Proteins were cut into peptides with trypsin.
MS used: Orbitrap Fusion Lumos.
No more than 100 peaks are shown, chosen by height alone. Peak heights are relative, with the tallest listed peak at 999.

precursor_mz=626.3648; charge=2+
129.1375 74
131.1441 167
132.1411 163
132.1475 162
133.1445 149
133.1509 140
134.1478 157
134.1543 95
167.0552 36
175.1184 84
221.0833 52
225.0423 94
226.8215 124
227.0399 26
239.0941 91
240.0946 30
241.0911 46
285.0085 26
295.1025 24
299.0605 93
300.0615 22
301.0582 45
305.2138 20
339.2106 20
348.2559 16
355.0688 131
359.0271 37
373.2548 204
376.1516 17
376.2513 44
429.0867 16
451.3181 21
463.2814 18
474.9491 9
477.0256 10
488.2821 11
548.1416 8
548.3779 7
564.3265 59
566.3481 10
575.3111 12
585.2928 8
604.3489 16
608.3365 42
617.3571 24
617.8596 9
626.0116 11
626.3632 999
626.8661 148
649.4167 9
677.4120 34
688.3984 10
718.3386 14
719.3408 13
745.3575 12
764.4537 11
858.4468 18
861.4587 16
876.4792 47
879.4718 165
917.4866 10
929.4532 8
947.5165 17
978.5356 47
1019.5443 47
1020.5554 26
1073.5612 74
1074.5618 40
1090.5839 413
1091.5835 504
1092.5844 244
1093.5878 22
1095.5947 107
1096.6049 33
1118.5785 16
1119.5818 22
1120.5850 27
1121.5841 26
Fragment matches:
- 175.12: y1
- 373.25: y3
- 488.28: y4
- 575.31: y5
- 688.40: y6
- 876.48: y8
- 376.25: b1
- 463.28: b2
- 564.33: b3
- 677.41: b4
- 764.45: b5
- 879.47: b6
- 978.54: b7
- 861.46: b6-H2O
- 348.26: a1
- 649.42: a4
- 617.36: p-H2O^2
- 626.36: p^2
- 305.21: cleaved tag
- 129.14: reporter ion
- 131.14: reporter ion
- 132.14: reporter ion
- 132.15: reporter ion
- 133.14: reporter ion
- 133.15: reporter ion
- 134.15: reporter ion
- 134.15: reporter ion
- 617.86: p-H2O^2 isotope
- 626.87: p^2 isotope
Matches:
  [+304.2071]-ASTISN[+0.9840]VVR | 99%
Chemical formula: C47[13C]7H95N13[15N]2O18
Error: -0.4 ppm
Cleavages seen: 8 of 8
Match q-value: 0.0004
Precursor neutral mass: 1250.715 Da
Order taken from the database: none